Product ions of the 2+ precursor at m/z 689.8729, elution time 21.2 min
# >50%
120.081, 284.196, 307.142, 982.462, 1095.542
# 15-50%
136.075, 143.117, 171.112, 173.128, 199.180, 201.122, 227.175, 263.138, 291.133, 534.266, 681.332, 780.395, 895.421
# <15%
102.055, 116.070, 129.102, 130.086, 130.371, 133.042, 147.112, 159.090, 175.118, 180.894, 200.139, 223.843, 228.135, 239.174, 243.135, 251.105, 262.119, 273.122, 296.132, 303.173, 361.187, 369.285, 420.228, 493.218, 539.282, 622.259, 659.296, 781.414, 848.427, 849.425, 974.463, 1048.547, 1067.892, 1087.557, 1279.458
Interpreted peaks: 147.112 = y1 +K, 307.142 = y2 +C[Carbamidomethyl], 420.228 = y3 +L, 534.266 = y4 +N, 681.332 = y5 +F, 780.395 = y6 +V, 895.421 = y7 +D, 982.462 = y8 +S, 1095.542 = y9 +L, 171.112 = b2 +LG, 284.196 = b3 +L, 129.102 = y1-H2O, 130.086 = y1-NH3, 143.117 = a2, 173.128 = internal LS-CO, 199.180 = internal LL-CO, 200.139 = internal NL-CO, 201.122 = internal LS, 227.175 = internal LL, 228.135 = internal NL, 262.119 = internal FN, 361.187 = internal VFN, 120.081 = Imm-F, 133.042 = Imm-C(cam)
Candidates:
* LGLLSDVFNLC[Carbamidomethyl]K, probability 99%
Molecular formula: C62H103N15O18S
Mass error: -1.0 ppm
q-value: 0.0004
Organism: Dictyostelium discoideum

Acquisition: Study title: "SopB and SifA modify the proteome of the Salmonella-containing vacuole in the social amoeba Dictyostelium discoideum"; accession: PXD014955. The study's record names Dictyostelium discoideum and Salmonella enterica subsp. enterica serovar Typhimurium str. 14028S. Sample details: fraction: gel slice 3. Proteolysis was carried out with trypsin. Spectra were acquired by HCD fragmentation; the instrument was Q Exactive.